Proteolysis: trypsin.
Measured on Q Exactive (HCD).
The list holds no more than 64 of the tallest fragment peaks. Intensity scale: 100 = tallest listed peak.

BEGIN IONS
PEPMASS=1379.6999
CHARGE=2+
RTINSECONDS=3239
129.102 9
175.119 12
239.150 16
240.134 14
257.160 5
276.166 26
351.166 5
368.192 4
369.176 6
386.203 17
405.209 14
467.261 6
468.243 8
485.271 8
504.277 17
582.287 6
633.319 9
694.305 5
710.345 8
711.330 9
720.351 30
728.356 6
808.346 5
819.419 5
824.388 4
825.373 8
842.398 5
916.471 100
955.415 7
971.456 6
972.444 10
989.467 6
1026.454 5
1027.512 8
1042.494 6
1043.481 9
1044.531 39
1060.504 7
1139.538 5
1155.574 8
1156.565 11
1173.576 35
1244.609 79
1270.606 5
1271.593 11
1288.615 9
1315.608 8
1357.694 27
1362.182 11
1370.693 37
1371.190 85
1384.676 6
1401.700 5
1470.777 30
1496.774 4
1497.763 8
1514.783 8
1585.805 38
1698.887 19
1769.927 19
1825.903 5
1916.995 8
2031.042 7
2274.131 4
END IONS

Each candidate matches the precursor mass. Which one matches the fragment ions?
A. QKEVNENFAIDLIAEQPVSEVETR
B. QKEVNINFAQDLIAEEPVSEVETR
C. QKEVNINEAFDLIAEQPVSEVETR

Option A. Matched b and y ions: 28 for A, 13 for B and 21 for C.

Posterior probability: 99%
Peak identities: y1 (175.119); b2-H2O (239.150); b2-NH3 (240.134); b2 (257.160); y2 (276.166); b3-H2O (368.192); b3-NH3 (369.176); b3 (386.203); y3 (405.209); b4-H2O (467.261); b4-NH3 (468.243); b4 (485.271); y4 (504.277); b5-NH3 (582.287); y5 (633.319); b6-H2O (710.345); b6-NH3 (711.330); y6 (720.351); b6 (728.356); y7 (819.419); b7-H2O (824.388); b7-NH3 (825.373); b7 (842.398); y8 (916.471); b8-H2O (971.456); b8-NH3 (972.444); b8 (989.467); y9-NH3 (1027.512); b9-H2O (1042.494); b9-NH3 (1043.481); y9 (1044.531); b9 (1060.504); b10-H2O (1155.574); b10-NH3 (1156.565); y11 (1244.609); b11-H2O (1270.606); b11-NH3 (1271.593); b11 (1288.615); y12 (1357.694); p-H2O^2 (1370.693); p-NH3^2 (1371.190); b12-NH3 (1384.676); b12 (1401.700); y13 (1470.777); b13-H2O (1496.774); b13-NH3 (1497.763); b13 (1514.783); b14 (1585.805); y15 (1698.887); y16 (1769.927); b16-NH3 (1825.903); y17 (1916.995); y18 (2031.042); y20 (2274.131)